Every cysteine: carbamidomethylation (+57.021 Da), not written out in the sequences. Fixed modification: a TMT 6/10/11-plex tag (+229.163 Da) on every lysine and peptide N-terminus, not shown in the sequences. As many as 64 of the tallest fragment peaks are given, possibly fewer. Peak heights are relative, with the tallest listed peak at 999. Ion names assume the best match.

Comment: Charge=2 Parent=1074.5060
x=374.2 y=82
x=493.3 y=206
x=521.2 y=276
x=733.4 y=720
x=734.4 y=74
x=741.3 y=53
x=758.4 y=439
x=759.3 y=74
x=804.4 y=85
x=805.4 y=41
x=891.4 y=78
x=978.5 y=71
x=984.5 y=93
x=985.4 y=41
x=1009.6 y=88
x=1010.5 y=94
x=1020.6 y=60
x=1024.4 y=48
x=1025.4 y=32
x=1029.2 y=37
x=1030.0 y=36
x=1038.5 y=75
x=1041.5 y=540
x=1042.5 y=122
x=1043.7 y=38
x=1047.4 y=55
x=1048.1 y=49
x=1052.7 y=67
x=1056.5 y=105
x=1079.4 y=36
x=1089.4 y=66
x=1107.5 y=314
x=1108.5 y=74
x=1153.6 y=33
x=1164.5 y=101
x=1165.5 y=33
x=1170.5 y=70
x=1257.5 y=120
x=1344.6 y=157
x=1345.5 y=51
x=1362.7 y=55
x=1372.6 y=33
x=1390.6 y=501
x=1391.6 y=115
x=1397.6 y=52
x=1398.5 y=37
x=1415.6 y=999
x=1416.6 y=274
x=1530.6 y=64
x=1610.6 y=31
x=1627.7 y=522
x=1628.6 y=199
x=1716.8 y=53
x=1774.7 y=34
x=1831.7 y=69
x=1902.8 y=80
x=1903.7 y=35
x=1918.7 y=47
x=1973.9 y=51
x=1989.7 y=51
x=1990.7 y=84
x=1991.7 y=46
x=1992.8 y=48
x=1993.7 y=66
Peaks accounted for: 758.4 (y7), 984.5 (y9), 1041.5 (y10), 1170.5 (y11), 1257.5 (y12), 1344.6 (y13), 1415.6 (y14), 1530.6 (y15), 1627.7 (y16), 1774.7 (y17), 1831.7 (y18), 374.2 (b2), 521.2 (b3), 733.4 (b5), 804.4 (b6), 891.4 (b7), 978.5 (b8), 1107.5 (b9), 1164.5 (b10), 1390.6 (b12), 1716.8 (b15), 1902.8 (b17), 1973.9 (b18), 741.3 (y7-NH3), 1024.4 (y10-NH3), 1153.6 (y11-NH3), 1397.6 (y14-H2O), 1610.6 (y16-NH3), 1089.4 (b9-H2O), 1372.6 (b12-H2O), 493.3 (a3), 1079.4 (a9), 1362.7 (a12), 734.4 (b5 isotope), 759.3 (y7 isotope), 805.4 (b6 isotope), 985.4 (y9 isotope), 1025.4 (y10-NH3 isotope), 1042.5 (y10 isotope), 1108.5 (b9 isotope), 1165.5 (b10 isotope), 1345.5 (y13 isotope), 1391.6 (b12 isotope), 1416.6 (y14 isotope), 1628.6 (y16 isotope), 1903.7 (b17 isotope)
Potential peptides:
1. SGFPDASSEGPEPTQGEAR [0.99]
Modified residues: only the fixed ones
Calculated monoisotopic mass: 2146.9970 Da
Bonds covered: 14 of 18
From protein: Caveolae-associated protein 1 (Cavin1, O54724)
Protein positions: 14-32

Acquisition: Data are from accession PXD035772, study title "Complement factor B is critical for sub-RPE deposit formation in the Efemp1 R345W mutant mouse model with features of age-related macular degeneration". Taxonomy: Mus musculus. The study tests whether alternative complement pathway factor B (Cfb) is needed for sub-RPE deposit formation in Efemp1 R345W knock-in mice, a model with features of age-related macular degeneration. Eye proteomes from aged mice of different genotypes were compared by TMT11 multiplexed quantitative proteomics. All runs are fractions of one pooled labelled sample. The protease here was trypsin. Data were collected with CID fragmentation on Orbitrap Fusion Lumos. Fragment tolerance: 0.5 m/z.